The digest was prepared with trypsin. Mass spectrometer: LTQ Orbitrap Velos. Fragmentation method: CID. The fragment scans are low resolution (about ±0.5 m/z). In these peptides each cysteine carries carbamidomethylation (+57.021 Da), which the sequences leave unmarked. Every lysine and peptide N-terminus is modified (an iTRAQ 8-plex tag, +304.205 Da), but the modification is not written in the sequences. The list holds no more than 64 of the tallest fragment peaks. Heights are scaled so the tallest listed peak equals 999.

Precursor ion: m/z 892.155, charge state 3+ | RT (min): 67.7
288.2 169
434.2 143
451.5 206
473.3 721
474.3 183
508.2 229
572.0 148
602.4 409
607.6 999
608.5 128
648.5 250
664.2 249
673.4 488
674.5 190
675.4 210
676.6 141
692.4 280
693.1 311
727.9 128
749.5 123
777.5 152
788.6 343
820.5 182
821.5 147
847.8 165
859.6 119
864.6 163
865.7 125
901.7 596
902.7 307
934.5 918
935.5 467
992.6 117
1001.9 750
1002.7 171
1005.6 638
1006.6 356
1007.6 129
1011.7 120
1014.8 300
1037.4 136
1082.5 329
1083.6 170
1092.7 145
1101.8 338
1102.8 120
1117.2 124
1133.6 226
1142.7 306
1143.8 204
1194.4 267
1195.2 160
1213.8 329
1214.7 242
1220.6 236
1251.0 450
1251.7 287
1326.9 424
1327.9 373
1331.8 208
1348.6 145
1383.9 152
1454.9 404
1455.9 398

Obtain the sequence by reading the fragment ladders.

The neutral mass is 2673.443 Da for the 3+ precursor at m/z 892.155.

The y series is read from the C-terminus and starts from water plus a proton (19.018):
y2 288.2: +269.2 = tentatively L/I + R, order unknown
y4 473.3: +185.1 = tentatively A + N, or G + Q, order unknown
y5 602.4: +129.1 = E
y6 673.4: +71.0 = A
y7 820.5: +147.1 = tentatively F, or M(+15.99)
y8 934.5: +114.0 = N
y9 1005.6: +71.1 = A
y10 1133.6: +128.0 = Q
y11 1220.6: +87.0 = S
y? 1348.6: +128.0 = tentatively Q, or A + G, order unknown
Spacing between the final y ion and MH+: 1325.9 = residues not identified by this step

b-ion ladder, read starting at the N-terminus, from a single proton (1.007):
b1 434.2: +433.2 = E with the terminal +304.21
b? 788.6: +354.4 = residues not identified by this step
b? 901.7: +113.1 = L/I
b? 1014.8: +113.1 = L/I
b? 1142.7: +127.9 = Q
b? 1213.8: +71.1 = A
b? 1326.9: +113.1 = L/I
b? 1383.9: +57.0 = G
b? 1454.9: +71.0 = A

What the steps support is E<354.4>LLQALGASQAN<147.1>AE<185.1><269.2>; they leave the rest open. I and L are not distinguished.

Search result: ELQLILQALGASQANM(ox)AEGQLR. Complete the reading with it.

354.4 = LQL (calculated 354.227)
147.1 = M(ox) (calculated 147.035)
185.1 = GQ (calculated 185.080)
269.2 = LR (calculated 269.185)
Its calculated mass is 2673.443 Da, and the precursor gives 2673.443.

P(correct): 0.99
Fragment assignments: 288.2 is y_2; 434.2 is b_1; 451.5 is b_5++; 473.3 is y_4; 474.3 is y_4 isotope; 572.0 is b_7++; 602.4 is y_5; 607.6 is b_8++; 664.2 is b_9++; 673.4 is y_6; 674.5 is y_6 isotope; 727.9 is b_11++; 788.6 is b_4; 820.5 is y_7; 901.7 is b_5; 902.7 is b_5 isotope; 934.5 is y_8; 935.5 is y_8 isotope; 992.6 is b_16-H2O++; 1001.9 is b_16++; 1005.6 is y_9; 1006.6 is y_9 isotope; 1014.8 is b_6; 1037.4 is b_17++; 1092.7 is b_18-H2O++; 1101.8 is b_18++; 1133.6 is y_10; 1142.7 is b_7; 1143.8 is b_7 isotope; 1194.4 is b_20++; 1213.8 is b_8; 1214.7 is b_8 isotope; 1220.6 is y_11; 1251.0 is b_21++; 1326.9 is b_9; 1327.9 is b_9 isotope; 1348.6 is y_13; 1383.9 is b_10; 1454.9 is b_11; 1455.9 is b_11 isotope